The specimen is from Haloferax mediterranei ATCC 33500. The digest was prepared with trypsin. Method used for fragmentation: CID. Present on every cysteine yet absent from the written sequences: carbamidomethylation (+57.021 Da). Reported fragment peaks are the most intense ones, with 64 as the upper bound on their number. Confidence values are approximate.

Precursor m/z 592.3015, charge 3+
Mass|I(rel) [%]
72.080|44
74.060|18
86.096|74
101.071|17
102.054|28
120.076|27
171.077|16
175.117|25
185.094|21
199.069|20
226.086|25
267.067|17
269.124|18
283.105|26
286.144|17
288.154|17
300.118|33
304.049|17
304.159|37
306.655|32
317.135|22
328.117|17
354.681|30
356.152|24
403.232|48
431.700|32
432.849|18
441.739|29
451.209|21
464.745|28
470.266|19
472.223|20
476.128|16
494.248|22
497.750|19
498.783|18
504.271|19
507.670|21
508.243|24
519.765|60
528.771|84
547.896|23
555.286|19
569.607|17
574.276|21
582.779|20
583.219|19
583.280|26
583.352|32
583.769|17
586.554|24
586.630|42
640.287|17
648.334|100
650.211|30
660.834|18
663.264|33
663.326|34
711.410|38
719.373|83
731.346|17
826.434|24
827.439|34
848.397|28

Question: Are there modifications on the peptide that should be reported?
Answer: No, nothing to report.

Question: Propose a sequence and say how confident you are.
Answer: LREALQDTEAGSTVER
Match confidence: 99%

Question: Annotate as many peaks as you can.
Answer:
175.117 → y(1) +R
304.159 → y(2) +E
403.232 → y(3) +V
504.271 → y(4) +T
648.334 → y(6) +GS
719.373 → y(7) +A
848.397 → y(8) +E
470.266 → b(4)
583.352 → b(5) +L
711.410 → b(6) +Q
826.434 → b(7) +D
528.771 → b(9)^2 +TE
286.144 → y(2)-18
574.276 → y(5)-17
519.765 → b(9)-18^2
555.286 → b(10)-18^2
586.630 → parent-17^3
288.154 → internal STV
72.080 → imm. V
74.060 → imm. T
86.096 → imm. L/I
101.071 → imm. Q
102.054 → imm. E